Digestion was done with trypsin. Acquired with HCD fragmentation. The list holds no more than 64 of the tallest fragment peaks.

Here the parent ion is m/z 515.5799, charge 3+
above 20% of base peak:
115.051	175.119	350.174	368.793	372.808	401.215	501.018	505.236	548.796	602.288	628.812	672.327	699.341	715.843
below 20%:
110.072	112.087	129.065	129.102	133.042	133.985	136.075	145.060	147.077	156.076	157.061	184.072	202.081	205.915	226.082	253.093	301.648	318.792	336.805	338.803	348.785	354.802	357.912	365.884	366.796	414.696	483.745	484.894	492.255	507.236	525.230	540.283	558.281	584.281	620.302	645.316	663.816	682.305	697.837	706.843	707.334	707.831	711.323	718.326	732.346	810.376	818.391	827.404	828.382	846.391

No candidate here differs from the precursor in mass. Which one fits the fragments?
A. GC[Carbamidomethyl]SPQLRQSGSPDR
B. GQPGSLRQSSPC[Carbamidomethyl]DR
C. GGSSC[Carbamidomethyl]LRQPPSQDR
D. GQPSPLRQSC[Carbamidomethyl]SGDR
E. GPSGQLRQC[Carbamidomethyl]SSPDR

C = GGSSC[Carbamidomethyl]LRQPPSQDR.

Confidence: 0.99
Annotated peaks: 175.119 y1, 505.236 y4, 602.288 y5, 301.648 y5(2+), 699.341 y6, 350.174 y6(2+), 827.404 y7, 492.255 y8(2+), 548.796 y9(2+), 628.812 y10(2+), 672.327 y11(2+), 715.843 y12(2+), 115.051 b2, 202.081 b3, 718.326 b7, 846.391 b8, 584.281 y5-H2O, 810.376 y7-NH3, 483.745 y8-NH3(2+), 540.283 y9-NH3(2+), 620.302 y10-NH3(2+), 663.816 y11-NH3(2+), 706.843 y12-H2O(2+), 707.334 y12-NH3(2+), 184.072 b3-H2O, 828.382 b8-H2O, 414.696 b8-H2O(2+), 818.391 a8, 145.060 int(GS), 525.230 int(PPSQD), 558.281 int(C[Carbamidomethyl]LRQ), 112.087 immonium R-NH3, 133.042 immonium C(cam), 707.831 y12-NH3(2+) 13C